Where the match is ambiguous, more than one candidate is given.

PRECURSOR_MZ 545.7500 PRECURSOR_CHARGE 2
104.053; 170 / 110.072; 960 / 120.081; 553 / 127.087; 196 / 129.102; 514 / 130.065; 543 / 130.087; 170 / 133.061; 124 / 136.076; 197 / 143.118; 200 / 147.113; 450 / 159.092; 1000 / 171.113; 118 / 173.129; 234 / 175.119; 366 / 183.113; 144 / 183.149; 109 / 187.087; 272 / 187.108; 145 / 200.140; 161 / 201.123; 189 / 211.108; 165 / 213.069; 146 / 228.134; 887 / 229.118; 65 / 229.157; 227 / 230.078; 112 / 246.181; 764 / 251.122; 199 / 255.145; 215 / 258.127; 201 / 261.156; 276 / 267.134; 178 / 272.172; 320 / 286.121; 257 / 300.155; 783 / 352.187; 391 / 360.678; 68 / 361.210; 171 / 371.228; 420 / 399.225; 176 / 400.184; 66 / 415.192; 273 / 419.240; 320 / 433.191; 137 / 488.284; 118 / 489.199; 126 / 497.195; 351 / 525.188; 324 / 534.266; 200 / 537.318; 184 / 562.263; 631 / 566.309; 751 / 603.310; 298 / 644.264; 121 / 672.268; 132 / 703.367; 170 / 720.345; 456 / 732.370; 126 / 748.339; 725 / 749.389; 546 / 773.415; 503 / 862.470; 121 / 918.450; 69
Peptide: C(+39.99)PFHFFPR [70%]; else other [30%]
Measured neutral mass: 1089.485 Da
Interpreted peaks: 110.072 (imm(H)), 120.081 (imm(F)), 175.119 (y1), 213.069 (a2), 255.145 (y2-NH3), 272.172 (y2), 352.187 (y5^2), 419.240 (y3), 497.195 (a4), 525.188 (b4), 566.309 (y4), 703.367 (y5)

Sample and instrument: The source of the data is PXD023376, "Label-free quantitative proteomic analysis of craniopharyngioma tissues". The sample was sourced from Homo sapiens. enzyme=trypsin. Run on Q Exactive Plus, fragmented with HCD.